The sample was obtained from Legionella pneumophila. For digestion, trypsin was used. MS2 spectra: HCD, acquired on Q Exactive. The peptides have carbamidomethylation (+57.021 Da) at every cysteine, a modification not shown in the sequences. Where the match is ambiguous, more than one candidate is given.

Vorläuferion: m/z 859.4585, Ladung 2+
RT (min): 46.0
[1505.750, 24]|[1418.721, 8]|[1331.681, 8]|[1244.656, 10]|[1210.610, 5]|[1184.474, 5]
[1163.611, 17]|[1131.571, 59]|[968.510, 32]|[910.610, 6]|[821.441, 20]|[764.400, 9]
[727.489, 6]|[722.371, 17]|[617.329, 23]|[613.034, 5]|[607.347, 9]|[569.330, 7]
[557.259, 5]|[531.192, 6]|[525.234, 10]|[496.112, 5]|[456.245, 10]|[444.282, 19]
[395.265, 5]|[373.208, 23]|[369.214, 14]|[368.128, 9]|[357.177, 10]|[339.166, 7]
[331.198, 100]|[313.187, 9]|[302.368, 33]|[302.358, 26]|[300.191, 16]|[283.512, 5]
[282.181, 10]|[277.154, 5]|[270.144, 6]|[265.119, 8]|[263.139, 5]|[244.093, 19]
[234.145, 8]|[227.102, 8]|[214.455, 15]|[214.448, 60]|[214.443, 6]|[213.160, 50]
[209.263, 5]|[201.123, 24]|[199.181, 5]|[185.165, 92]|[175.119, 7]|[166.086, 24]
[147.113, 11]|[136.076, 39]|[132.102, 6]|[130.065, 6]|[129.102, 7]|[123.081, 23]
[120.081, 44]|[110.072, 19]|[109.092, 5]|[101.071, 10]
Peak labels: 120.081 [Imm-F], 129.102 [y1-H2O], 136.076 [Imm-Y], 147.113 [y1], 185.165 [a2], 201.123 [internal LS], 213.160 [b2], 234.145 [y2], 277.154 [internal IY], 282.181 [b3-H2O], 300.191 [b3], 313.187 [y3-H2O], 331.198 [y3], 369.214 [b4-H2O], 444.282 [y4], 456.245 [b5-H2O], 525.234 [internal YFVD], 569.330 [b6-H2O], 607.347 [y5], 722.371 [y6], 821.441 [y7], 968.510 [y8], 1131.571 [y9], 1244.656 [y10], 1331.681 [y11], 1418.721 [y12], 1505.750 [y13]
Matches:
1) VLSSSIYFVDYLPSK | 0.99
Chemical formula: C82H124N16O24; Calculated mass: 1716.8974 Da; Error: +2.9 ppm; Intensity explained: 60%; Backbone bonds with an ion: 13 of 14; Neutral mass: 1716.902 Da; Stretches of unproven order: V1-L2
Probably co-isolated: FGM(ox)GFAQTVFPFPEK (2+), giving 373.208 [y3], 617.329 [y5], 764.400 [y6], 1163.611 [y10]